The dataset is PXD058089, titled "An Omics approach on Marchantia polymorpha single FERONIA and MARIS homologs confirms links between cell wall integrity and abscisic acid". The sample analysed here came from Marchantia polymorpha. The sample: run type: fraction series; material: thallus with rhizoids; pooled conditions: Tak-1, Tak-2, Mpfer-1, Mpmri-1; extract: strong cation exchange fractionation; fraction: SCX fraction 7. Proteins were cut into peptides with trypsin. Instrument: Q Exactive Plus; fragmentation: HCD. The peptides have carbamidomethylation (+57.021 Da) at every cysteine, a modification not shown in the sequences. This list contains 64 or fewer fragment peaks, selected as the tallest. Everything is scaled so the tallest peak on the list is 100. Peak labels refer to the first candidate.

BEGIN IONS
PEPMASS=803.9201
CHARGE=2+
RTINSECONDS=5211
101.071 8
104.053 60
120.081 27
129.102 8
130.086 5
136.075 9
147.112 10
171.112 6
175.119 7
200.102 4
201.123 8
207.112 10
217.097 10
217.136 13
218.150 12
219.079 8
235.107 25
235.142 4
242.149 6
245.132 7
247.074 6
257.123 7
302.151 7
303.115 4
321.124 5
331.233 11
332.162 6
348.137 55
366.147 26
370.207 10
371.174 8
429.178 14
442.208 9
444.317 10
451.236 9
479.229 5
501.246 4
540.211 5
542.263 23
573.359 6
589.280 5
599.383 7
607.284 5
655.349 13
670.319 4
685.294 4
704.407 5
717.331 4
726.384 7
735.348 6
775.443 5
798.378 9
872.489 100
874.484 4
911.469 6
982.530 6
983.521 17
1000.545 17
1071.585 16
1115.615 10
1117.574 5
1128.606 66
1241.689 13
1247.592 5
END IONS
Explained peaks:
y1 +K 147.11
y2 +A 218.15
y3 +I 331.23
y4 +I 444.32
y5 +E 573.36
y7 +AM 775.44
y8 +P 872.49
y9 +Q 1000.55
y10 +A 1071.59
y11 +G 1128.61
y12 +L 1241.69
b2 +FS 235.11
b3 +M 366.15
b4 +L 479.23
b6 +GA 607.28
b7 +Q 735.35
y1-H2O 129.10
y1-NH3 130.09
y2-NH3 201.12
y9-H2O 982.53
y9-NH3 983.52
b2-H2O 217.10
b3-H2O 348.14
b6-H2O 589.28
b7-H2O 717.33
a2 207.11
a4 451.24
int LG 171.11
int AQ 200.10
int ML-CO 217.14
int SM 219.08
int LGA 242.15
int ML 245.13
int GAQ 257.12
int MLG 302.15
int SML 332.16
int LGAQ 370.21
int PAME 429.18
int PAMEI 542.26
int PAMEII 655.35
Q immonium 101.07
M immonium 104.05
F immonium 120.08
Peptide call: FSMLGAQPAMEIIAK
Match confidence: 99%
Mods: none
Chemical formula: C72H119N17O20S2
Mass error: -0.1 ppm
Intensity explained: 84%
Cleavages seen: 12 of 14
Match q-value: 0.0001
Source protein: anthranilate synthase (AXG93_3337s1100, A0A176W3N5)
Protein positions: 190-204
Organism: Marchantia polymorpha
Stretches of unproven order: F1-S2, A9-M10